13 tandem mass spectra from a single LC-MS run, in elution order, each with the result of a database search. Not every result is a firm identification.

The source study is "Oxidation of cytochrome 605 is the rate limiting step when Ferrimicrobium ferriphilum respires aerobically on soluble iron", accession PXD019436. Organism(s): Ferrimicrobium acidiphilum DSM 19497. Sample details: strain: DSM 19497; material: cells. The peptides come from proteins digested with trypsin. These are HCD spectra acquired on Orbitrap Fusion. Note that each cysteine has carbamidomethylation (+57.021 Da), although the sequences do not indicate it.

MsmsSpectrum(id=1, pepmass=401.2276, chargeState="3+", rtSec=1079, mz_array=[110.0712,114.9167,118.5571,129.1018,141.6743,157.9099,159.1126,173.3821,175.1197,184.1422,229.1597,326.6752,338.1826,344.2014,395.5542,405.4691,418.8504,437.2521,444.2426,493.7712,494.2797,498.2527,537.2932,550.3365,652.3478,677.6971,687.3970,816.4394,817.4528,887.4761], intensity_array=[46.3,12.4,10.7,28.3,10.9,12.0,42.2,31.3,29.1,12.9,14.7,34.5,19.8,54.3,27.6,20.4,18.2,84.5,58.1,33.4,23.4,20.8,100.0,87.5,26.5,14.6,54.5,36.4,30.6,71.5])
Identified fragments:
175.1197 y1
338.1826 y2
437.2521 y3
550.3365 y4
687.3970 y5
344.2014 y5++
816.4394 y6
887.4761 y7
444.2426 y7++
493.7712 y8++
537.2932 y9++
652.3478 b6
326.6752 b6++
498.2527 b5-NH3
395.5542 precursor-NH3+++
110.0712 immonium H
Sequences that fit:
* KSVAEHIVYR (prob. 99%)
Precursor mass error: -0.4 ppm; Backbone bonds with an ion: 9 of 9; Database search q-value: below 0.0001; Organism: Ferrimicrobium acidiphilum

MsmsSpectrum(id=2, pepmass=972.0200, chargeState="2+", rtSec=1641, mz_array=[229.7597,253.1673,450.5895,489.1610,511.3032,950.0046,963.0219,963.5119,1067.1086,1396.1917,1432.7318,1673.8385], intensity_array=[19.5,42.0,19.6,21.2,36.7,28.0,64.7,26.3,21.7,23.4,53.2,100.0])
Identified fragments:
511.3032 y5
1673.8385 y16
1432.7318 b13
253.1673 b2-NH3
963.0219 precursor-H2O++
963.5119 precursor-NH3++
Sequences that fit:
* LRPFSSSEVITTNPPAAR (prob. 60%)

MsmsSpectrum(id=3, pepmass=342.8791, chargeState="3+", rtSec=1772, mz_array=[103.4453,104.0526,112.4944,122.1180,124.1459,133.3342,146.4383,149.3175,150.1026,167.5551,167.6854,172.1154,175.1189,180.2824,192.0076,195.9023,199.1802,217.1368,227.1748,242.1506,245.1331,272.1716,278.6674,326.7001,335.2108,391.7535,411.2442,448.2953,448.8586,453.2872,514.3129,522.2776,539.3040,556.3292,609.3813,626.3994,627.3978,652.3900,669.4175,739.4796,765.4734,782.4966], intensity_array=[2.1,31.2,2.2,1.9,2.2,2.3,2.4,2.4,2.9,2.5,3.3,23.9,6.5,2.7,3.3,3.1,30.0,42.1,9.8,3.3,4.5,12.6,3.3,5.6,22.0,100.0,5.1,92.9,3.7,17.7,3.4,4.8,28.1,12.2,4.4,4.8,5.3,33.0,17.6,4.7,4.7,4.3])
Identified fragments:
175.1189 y1
272.1716 y2
556.3292 y4
278.6674 y4++
669.4175 y5
335.2108 y5++
782.4966 y6
391.7535 y6++
448.2953 y7++
245.1331 b2
411.2442 y3-NH3
539.3040 y4-NH3
652.3900 y5-NH3
326.7001 y5-NH3++
765.4734 y6-NH3
453.2872 b4-H2O
217.1368 a2
199.1802 int. LI-CO
227.1748 int. LI
242.1506 int. IQ
104.0526 immonium M
Sequences that fit:
* MLIIQRPR (prob. 99%)
Precursor mass error: -1.3 ppm; Backbone bonds with an ion: 6 of 7; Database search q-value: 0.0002; Organism: Ferrimicrobium acidiphilum

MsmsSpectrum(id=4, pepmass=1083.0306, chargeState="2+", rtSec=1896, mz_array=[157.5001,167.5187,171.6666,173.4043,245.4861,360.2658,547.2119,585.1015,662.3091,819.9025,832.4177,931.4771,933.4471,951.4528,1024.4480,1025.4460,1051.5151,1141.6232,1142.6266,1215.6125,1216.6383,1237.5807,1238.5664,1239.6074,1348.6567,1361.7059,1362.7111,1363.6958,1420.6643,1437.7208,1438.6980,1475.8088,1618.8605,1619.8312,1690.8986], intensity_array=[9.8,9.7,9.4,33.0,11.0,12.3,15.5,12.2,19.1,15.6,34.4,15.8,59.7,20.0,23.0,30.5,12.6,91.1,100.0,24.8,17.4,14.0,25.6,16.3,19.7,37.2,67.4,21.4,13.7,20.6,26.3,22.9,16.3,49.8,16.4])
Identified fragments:
662.3091 y6
832.4177 y8
931.4771 y9
1141.6232 y11
1361.7059 y13
1618.8605 y16
547.2119 b5
1024.4480 b10
1142.6266 y11 M+1
Sequences that fit:
* AM[Oxidation]EQAGSLGYPIVAVNDANTK (prob. 90%)
Precursor mass error: -0.2 ppm; Backbone bonds with an ion: 6 of 20; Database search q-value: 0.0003; Organism: Ferrimicrobium acidiphilum

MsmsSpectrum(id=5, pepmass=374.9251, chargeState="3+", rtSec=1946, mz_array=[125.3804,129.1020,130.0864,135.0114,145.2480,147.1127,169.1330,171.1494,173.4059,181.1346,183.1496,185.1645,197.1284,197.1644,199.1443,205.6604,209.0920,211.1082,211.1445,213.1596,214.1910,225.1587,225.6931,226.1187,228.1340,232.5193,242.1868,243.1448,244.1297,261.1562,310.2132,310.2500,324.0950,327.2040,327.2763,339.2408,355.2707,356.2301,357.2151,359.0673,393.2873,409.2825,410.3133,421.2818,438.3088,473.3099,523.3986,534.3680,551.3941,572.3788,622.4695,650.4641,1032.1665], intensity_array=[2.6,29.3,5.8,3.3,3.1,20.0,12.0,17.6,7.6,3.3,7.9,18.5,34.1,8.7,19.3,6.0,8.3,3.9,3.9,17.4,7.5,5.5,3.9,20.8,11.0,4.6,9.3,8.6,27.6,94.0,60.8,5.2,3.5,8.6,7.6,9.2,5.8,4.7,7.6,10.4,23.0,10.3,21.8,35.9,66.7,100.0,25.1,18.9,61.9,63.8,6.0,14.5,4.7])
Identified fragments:
147.1127 y1
261.1562 y2
473.3099 y4
572.3788 y5
242.1868 b2
339.2408 b3
438.3088 b4
551.3941 b5
650.4641 b6
129.1020 y1-H2O
130.0864 y1-NH3
243.1448 y2-H2O
244.1297 y2-NH3
356.2301 y3-H2O
357.2151 y3-NH3
225.1587 b2-NH3
421.2818 b4-NH3
211.1445 b4-NH3++
534.3680 b5-NH3
214.1910 a2
410.3133 a4
523.3986 a5
622.4695 a6
169.1330 int. PV-CO
171.1494 int. VV-CO
185.1645 int. VI-CO
197.1284 int. PV
199.1443 int. VV
213.1596 int. VI
228.1340 int. IN
310.2132 int. LPV
327.2040 int. VIN
409.2825 int. PVIV
Sequences that fit:
* KLPVIVVINK (prob. 99%)
Precursor mass error: -0.1 ppm; Backbone bonds with an ion: 7 of 9; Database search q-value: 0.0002; Organism: Ferrimicrobium acidiphilum

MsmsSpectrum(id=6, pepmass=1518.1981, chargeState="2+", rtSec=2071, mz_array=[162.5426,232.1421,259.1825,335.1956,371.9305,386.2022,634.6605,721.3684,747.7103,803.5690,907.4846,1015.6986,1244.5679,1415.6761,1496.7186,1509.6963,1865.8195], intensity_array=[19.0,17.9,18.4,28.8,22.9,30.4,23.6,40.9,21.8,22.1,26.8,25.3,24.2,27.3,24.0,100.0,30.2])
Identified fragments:
335.1956 y3
721.3684 y7
907.4846 y9
1509.6963 y14
386.2022 b4
Sequences that fit:
* SGLQYTYTYATNYSHNYTSVSEGLTSK (prob. 60%)

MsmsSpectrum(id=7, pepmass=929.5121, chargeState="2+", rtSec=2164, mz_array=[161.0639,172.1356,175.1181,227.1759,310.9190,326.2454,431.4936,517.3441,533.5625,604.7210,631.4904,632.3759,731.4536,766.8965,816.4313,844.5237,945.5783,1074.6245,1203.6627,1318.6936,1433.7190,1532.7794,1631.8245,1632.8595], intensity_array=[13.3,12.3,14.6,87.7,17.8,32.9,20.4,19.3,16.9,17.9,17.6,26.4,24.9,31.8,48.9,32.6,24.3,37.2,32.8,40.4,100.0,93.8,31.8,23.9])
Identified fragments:
175.1181 y1
517.3441 y4
632.3759 y5
731.4536 y6
844.5237 y7
945.5783 y8
1074.6245 y9
1203.6627 y10
1318.6936 y11
1433.7190 y12
1532.7794 y13
766.8965 y13++
816.4313 y14++
227.1759 b2
326.2454 b3
Sequences that fit:
* ILVVDDEETLVDTLKR (prob. 99%)
Precursor mass error: +0.1 ppm; Backbone bonds with an ion: 12 of 15; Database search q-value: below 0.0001; Organism: Ferrimicrobium acidiphilum

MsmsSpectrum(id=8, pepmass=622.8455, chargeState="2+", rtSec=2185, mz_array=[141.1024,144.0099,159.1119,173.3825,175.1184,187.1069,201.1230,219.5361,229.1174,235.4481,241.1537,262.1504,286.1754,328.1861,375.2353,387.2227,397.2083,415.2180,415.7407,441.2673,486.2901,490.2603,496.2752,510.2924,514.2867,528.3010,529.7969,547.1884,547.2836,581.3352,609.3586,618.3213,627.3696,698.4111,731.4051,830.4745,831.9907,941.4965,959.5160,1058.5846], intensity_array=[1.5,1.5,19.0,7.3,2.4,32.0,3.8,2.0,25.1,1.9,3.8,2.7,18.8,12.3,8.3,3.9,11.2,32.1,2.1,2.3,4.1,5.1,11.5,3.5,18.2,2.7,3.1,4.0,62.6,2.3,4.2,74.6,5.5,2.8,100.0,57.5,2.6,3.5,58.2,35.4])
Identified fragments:
175.1184 y1
262.1504 y2
375.2353 y3
490.2603 y4
547.2836 y5
618.3213 y6
731.4051 y7
830.4745 y8
415.7407 y8++
959.5160 y9
1058.5846 y10
529.7969 y10++
187.1069 b2
286.1754 b3
415.2180 b4
514.2867 b5
627.3696 b6
698.4111 b7
941.4965 y9-H2O
397.2083 b4-H2O
496.2752 b5-H2O
609.3586 b6-H2O
159.1119 a2
387.2227 a4
486.2901 a5
201.1230 int. LS
229.1174 int. VE
328.1861 int. VVE
441.2673 int. VEVI
Sequences that fit:
* SVVEVIAGDLSR (prob. 99%)
Precursor mass error: -0.6 ppm; Backbone bonds with an ion: 10 of 11; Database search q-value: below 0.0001; Organism: Ferrimicrobium acidiphilum

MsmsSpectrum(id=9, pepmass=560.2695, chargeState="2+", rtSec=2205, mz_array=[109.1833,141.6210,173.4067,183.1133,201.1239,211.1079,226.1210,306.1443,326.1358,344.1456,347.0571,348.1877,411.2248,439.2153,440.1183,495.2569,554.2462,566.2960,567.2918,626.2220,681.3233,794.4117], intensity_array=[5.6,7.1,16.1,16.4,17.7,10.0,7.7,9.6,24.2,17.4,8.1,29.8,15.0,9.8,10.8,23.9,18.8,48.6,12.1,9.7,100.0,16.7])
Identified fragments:
348.1877 y3
495.2569 y4
566.2960 y5
681.3233 y6
794.4117 y7
211.1079 b2
326.1358 b3
439.2153 b4
554.2462 b5
183.1133 a2
411.2248 a4
306.1443 int. AFS
344.1456 int. DLD
Sequences that fit:
* [Gln->pyro-Glu]-QVDLDAFSNK (prob. 99%)
Precursor mass error: +0.0 ppm; Backbone bonds with an ion: 6 of 9; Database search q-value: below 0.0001; Organism: Ferrimicrobium acidiphilum

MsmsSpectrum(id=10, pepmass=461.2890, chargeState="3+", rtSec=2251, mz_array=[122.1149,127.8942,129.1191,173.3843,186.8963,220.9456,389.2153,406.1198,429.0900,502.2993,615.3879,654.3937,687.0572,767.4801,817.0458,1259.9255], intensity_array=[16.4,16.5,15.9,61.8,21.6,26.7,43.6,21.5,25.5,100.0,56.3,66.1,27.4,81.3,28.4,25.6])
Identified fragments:
389.2153 y3
502.2993 y4
615.3879 y5
654.3937 b6
767.4801 b7
Sequences that fit:
* IREIAALLLVDR (prob. 90%)
Precursor mass error: -0.1 ppm; Backbone bonds with an ion: 4 of 11; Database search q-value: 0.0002; Organism: Ferrimicrobium acidiphilum

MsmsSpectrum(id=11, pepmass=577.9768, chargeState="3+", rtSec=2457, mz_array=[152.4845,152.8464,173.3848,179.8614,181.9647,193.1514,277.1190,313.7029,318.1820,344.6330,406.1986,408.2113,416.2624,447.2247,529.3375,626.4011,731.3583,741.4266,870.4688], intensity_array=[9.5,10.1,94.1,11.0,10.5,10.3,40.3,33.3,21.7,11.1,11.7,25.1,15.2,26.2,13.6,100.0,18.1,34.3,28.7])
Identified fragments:
416.2624 y3
626.4011 y5
313.7029 y5++
741.4266 y6
870.4688 y7
406.1986 b3
731.3583 b6-H2O
Sequences that fit:
* LYELETLEDPLLQR (prob. 90%)
Precursor mass error: -0.3 ppm; Backbone bonds with an ion: 5 of 13; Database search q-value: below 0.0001; Organism: Ferrimicrobium acidiphilum

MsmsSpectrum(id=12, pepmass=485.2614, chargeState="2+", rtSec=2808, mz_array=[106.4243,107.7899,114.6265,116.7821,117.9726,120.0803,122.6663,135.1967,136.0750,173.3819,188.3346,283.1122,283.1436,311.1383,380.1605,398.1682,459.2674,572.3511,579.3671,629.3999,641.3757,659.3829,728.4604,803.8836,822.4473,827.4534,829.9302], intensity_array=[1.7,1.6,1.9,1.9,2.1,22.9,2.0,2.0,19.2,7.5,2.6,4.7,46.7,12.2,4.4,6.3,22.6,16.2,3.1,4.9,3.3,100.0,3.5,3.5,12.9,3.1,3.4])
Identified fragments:
459.2674 y4
572.3511 y5
659.3829 y6
822.4473 y7
311.1383 b2
398.1682 b3
641.3757 y6-H2O
380.1605 b3-H2O
283.1436 a2
120.0803 immonium F
136.0750 immonium Y
Sequences that fit:
* FYSLGVQR (prob. 99%)
Precursor mass error: +0.3 ppm; Backbone bonds with an ion: 4 of 7; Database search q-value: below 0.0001; Organism: Ferrimicrobium acidiphilum

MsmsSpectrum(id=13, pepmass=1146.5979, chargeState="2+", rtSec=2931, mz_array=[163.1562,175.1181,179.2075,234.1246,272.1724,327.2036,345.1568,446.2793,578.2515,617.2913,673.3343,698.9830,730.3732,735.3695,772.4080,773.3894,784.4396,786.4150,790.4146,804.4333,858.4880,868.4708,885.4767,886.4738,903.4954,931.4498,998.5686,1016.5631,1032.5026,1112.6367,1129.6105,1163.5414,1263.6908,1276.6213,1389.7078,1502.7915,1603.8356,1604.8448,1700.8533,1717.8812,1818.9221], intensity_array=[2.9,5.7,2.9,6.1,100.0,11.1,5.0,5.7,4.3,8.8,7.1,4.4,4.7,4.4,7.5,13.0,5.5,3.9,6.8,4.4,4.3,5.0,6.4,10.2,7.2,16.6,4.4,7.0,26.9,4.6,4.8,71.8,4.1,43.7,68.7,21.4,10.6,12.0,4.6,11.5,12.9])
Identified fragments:
175.1181 y1
272.1724 y2
617.2913 y5
730.3732 y6
931.4498 y8
1032.5026 y9
1163.5414 y10
1276.6213 y11
1389.7078 y12
1502.7915 y13
1603.8356 y14
1717.8812 y15
1818.9221 y16
327.2036 b3
790.4146 b7
903.4954 b8
1700.8533 y15-NH3
772.4080 b7-H2O
773.3894 b7-NH3
885.4767 b8-H2O
886.4738 b8-NH3
998.5686 b9-H2O
1112.6367 b10-NH3
1604.8448 y14 M+1
Sequences that fit:
* LVNFTNTILIMTSNLTEDPR (prob. 99%)
Precursor mass error: -0.8 ppm; Backbone bonds with an ion: 14 of 19; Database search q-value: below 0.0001; Organism: Ferrimicrobium acidiphilum